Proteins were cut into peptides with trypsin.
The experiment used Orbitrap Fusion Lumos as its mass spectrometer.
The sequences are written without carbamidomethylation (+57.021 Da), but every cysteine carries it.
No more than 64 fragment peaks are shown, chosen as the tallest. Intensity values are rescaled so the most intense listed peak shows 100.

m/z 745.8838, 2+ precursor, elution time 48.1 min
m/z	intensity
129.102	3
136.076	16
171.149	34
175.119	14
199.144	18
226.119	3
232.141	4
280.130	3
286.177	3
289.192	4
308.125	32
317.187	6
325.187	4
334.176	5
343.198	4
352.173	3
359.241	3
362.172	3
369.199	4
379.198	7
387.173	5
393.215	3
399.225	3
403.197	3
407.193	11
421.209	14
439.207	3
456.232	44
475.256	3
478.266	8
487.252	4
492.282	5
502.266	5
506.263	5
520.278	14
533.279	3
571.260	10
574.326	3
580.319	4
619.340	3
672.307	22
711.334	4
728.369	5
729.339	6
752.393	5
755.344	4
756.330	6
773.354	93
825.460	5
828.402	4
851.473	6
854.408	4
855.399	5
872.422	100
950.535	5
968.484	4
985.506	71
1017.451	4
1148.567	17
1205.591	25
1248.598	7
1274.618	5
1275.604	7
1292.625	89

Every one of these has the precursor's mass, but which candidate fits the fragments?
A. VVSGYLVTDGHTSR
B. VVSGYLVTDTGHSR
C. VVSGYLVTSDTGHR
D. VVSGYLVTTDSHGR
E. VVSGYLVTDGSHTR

Candidate D. Ion types: b and y; matched: 14 for A, 15 for B, 15 for C, 17 for D and 14 for E.

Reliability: 99%
Peak assignments: [(872.422, "y8"), (773.354, "y7"), (1292.625, "y12"), (985.506, "y9"), (456.232, "y4"), (171.149, "a2"), (308.125, "internal-SGY"), (1205.591, "y11"), (672.307, "y6"), (199.144, "b2"), (1148.567, "y10"), (136.076, "imm Y"), (421.209, "internal-SGYL"), (175.119, "y1"), (407.193, "internal-VSGY"), (571.260, "y5"), (478.266, "a5"), (1275.604, "y12-NH3"), (756.330, "y7-NH3"), (506.263, "b5"), (855.399, "y8-NH3"), (1274.618, "y12-H2O"), (334.176, "internal-GYL"), (968.484, "y9-NH3"), (325.187, "b4-H2O"), (369.199, "y3"), (232.141, "y2"), (343.198, "b4"), (854.408, "y8-H2O"), (755.344, "y7-H2O"), (619.340, "b6"), (286.177, "b3"), (352.173, "y3-NH3"), (439.207, "y4-NH3")]